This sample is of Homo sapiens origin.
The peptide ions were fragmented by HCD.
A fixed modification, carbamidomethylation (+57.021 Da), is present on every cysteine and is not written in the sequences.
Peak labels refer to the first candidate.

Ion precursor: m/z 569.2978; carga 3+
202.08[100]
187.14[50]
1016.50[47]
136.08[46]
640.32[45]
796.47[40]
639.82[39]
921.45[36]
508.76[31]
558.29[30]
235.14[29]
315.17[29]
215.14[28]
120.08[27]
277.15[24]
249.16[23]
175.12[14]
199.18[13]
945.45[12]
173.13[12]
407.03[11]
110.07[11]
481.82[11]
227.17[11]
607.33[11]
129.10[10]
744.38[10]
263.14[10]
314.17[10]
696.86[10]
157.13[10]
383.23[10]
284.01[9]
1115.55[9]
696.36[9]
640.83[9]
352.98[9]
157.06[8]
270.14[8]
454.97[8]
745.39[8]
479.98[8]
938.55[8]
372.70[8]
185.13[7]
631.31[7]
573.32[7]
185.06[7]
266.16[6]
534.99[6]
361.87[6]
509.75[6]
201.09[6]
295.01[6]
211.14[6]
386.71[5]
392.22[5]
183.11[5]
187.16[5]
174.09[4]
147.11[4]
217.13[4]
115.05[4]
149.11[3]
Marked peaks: 110.07 (imm(H)) | 120.08 (imm(F)) | 136.08 (imm(Y)) | 174.09 (a2) | 175.12 (y1) | 185.06 (b2-NH3) | 199.18 (int(II-CO)) | 202.08 (b2) | 227.17 (int(II)) | 235.14 (int(YV-CO)) | 249.16 (int(IY-CO)) | 263.14 (int(YV)) | 277.15 (int(IY)) | 315.17 (b3) | 372.70 (y5^2+) | 508.76 (y8^2+) | 558.29 (y9^2+) | 607.33 (y4) | 631.31 (y10-NH3^2+) | 639.82 (y10^2+) | 640.32 (y10^2+ M+1) | 696.36 (y11^2+) | 696.86 (y11^2+ M+1) | 744.38 (y5) | 945.45 (y7) | 1016.50 (y8) | 1115.55 (y9)
Peptide call: SNIIYVASNHFVWR
ID confidence: 99%
Mods: none
Share of listed intensity explained: 61%
From protein: Vam6/Vps39-like protein (VPS39, Q96JC1)
Organism: Homo sapiens
Order not fixed by the main ion series: S1-N2, S8-N9, F11-W13